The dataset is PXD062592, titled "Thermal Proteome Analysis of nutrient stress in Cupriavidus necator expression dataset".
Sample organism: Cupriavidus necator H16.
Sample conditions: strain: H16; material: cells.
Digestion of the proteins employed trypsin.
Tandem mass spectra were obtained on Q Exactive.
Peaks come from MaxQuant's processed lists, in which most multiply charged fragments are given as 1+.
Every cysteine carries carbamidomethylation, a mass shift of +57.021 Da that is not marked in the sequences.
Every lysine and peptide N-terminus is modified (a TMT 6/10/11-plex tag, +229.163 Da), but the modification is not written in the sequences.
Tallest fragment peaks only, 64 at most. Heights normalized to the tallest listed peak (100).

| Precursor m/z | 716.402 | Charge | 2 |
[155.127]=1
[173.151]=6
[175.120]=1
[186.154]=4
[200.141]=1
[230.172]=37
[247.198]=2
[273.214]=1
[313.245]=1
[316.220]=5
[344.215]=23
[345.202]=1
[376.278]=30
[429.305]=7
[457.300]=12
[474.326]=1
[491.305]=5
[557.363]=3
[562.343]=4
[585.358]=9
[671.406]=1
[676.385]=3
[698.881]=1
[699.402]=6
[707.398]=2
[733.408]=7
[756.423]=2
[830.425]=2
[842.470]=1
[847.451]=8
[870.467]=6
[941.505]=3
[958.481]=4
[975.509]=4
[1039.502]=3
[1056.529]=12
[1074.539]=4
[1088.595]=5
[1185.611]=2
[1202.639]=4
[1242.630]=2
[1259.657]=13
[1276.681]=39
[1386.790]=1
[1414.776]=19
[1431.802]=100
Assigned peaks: 230.172 is cleaved tag, 316.220 is a1, 344.215 is b1, 376.278 is y1, 429.305 is a2, 457.300 is b2, 491.305 is y2, 557.363 is a3, 562.343 is y3, 585.358 is b3, 671.406 is a4, 676.385 is y4, 699.402 is b4, 707.398 is parent-H2O 2+, 733.408 is y5, 756.423 is b5, 830.425 is y6-NH3, 842.470 is a6, 847.451 is y6, 870.467 is b6, 941.505 is b7, 958.481 is y7-NH3, 975.509 is y7, 1039.502 is b8-NH3, 1056.529 is b8, 1088.595 is y8, 1431.802 is parent
First choice: NLQNGNADK [0.99]
Modifications: only the fixed ones; Molecular formula: C54[13C]8H104N16[15N]2O20; Calculated monoisotopic mass: 1430.7883 Da; Share of listed intensity explained: 74%; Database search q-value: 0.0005; Order not fixed by the main ion series: none